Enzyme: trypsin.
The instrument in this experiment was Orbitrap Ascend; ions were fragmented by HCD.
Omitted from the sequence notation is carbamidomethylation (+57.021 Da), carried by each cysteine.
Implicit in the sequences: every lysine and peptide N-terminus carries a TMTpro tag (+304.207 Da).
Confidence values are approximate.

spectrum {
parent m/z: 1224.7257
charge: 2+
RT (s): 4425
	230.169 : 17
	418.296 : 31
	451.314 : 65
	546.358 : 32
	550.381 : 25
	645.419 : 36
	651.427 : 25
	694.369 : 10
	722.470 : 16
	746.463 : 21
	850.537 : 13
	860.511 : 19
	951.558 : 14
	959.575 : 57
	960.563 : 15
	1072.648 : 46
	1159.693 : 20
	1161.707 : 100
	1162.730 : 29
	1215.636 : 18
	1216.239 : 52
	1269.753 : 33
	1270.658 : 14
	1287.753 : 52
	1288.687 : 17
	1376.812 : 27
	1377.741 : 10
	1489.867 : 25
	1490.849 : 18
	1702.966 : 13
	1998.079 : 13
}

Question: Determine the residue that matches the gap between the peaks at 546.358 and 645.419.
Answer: Taking the difference yields 99.061, in agreement with valine (V), residue mass 99.068.

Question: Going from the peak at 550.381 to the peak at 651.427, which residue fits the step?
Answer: The step is 101.046; threonine (T) has residue mass 101.048 and matches it.

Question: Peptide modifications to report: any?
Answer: Modifications to report: none.

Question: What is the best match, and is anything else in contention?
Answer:
#1 LQVTNVLSQPLTQATVK (near certain)

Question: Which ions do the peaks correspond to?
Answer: 418.296 b1, 451.314 y1, 546.358 b2, 550.381 y2, 645.419 b3, 651.427 y3, 722.470 y4, 746.463 b4, 850.537 y5, 860.511 b5, 951.558 y6, 959.575 b6, 1072.648 b7, 1159.693 b8, 1161.707 y8, 1216.239 precursor-NH3++, 1269.753 b9-H2O, 1287.753 b9, 1376.812 y10, 1489.867 y11, 1702.966 y13

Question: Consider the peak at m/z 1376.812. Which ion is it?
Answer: Ion y10 is the peak at m/z 1376.812: the last 10 residues (SQPLTQATVK), charge 1+.

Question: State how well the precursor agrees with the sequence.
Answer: Using the theoretical m/z of 1224.7377, one obtains an error of -9.8 ppm.